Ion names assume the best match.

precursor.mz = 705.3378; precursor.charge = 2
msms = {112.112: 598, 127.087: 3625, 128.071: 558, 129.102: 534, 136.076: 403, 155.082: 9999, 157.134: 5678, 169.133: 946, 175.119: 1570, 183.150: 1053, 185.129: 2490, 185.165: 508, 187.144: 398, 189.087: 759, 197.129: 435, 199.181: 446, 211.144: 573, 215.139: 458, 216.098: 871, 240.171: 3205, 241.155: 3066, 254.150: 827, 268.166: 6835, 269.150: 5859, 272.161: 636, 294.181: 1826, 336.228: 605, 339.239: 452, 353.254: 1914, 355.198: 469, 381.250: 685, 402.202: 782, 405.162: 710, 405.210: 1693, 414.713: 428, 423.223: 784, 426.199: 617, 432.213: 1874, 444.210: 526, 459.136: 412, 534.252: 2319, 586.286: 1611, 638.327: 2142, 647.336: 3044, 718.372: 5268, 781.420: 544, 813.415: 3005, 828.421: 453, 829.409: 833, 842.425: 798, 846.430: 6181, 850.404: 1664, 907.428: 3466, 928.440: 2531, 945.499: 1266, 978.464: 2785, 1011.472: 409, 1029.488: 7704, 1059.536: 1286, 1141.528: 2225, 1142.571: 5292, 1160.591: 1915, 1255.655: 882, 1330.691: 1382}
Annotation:
a1	112.112
Y immonium	136.076
y1	175.119
a2	241.155
b2	269.150
b3	432.213
y6	638.327
y8	850.404
y9	907.428
y10	978.464
y11	1141.528
Peptide candidates:
1. [Delta:H(2)C(2)]-IEYAGPDGTFGTR - fair, 80%
Neutral mass: 1408.661 Da

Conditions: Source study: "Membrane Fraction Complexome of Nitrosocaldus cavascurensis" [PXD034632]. organism=Candidatus Nitrosocaldus cavascurensis. The sample: material: cell membrane fraction; medium: freshwater medium with 1 mM ammonium chloride and 1 mM pyruvate; setting: bioreactor batch culture at 68 °C, pH 7.0; extract: n-dodecyl-beta-D-maltoside solubilized membrane proteins, blue-native PAGE gel bands. Enzymatic digestion was performed using trypsin. Instrument used: Q Exactive HF. Fragment peaks have been charge-reduced to 1+ wherever their charge could be determined.